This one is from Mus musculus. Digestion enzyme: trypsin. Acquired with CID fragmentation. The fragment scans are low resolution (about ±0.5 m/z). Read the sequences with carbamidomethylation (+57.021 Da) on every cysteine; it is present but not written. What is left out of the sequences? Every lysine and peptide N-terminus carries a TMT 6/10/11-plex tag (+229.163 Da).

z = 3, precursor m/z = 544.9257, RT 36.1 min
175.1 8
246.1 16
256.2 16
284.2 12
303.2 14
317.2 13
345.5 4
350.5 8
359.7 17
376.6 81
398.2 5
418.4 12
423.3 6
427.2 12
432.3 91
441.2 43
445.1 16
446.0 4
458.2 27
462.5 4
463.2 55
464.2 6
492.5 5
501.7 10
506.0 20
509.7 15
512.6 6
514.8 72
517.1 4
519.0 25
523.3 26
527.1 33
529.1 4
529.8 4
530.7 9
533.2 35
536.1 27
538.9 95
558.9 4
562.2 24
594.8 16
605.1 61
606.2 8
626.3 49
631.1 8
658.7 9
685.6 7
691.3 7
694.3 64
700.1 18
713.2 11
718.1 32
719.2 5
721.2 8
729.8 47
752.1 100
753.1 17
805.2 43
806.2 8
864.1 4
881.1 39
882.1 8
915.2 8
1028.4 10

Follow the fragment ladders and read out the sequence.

The precursor's neutral mass is 1631.755 Da, given m/z 544.9257 and charge 3+.

Starting from water plus a proton (19.018), the y series reads from the C-terminus:
y1 175.1: +156.1 = R
y2 246.1: +71.0 = A
y3 317.2: +71.1 = A
y4 445.1: +127.9 = Q
y5 605.1: +160.0 = C(+57.02)
y6 752.1: +147.0 = F
y7 915.2: +163.1 = Y
The gap from the last y ion to the whole peptide (MH+) is 717.6, which corresponds to a gap, perhaps K(+229.16) + M, after taking off the terminal +229.16

Start at 1.007 (a proton) and follow the b series from the N-terminus:
b? 517.1: +516.1 = a gap, perhaps M + R, or T + W, after taking off the terminal +229.16
b? 631.1: +114.0 = N
b? 718.1: +87.0 = S
b? 881.1: +163.0 = Y
b? 1028.4: +147.3 = F

Combined: <516.1>NSYFCQAAR. These steps give only the mass of each gap.

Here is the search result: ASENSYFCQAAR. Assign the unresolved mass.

516.1 Da is [TMT6plex]-ASE, whose residues add up to 516.275.
Whole peptide: calculated 1631.756 Da, measured 1631.755.

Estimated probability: 99%
Fragment ions:
y1 175.1
y2 246.1
y3 317.2
y4 445.1
y5 605.1
y5++ 303.2
y6 752.1
y6++ 376.6
y7 915.2
y7++ 458.2
y8++ 501.7
y9++ 558.9
b3 517.1
b4 631.1
b5 718.1
b6 881.1
b6++ 441.2
b7 1028.4
b7++ 514.8
b8++ 594.8
b9++ 658.7
b10++ 694.3
b11++ 729.8
y4-H2O 427.2
y8-H2O++ 492.5
b5-H2O 700.1
b6-NH3 864.1
b6-H2O++ 432.3
p-H2O+++ 538.9
y4 isotope 446.0
y5 isotope 606.2
b5 isotope 719.2
y6 isotope 753.1
b6 isotope 882.1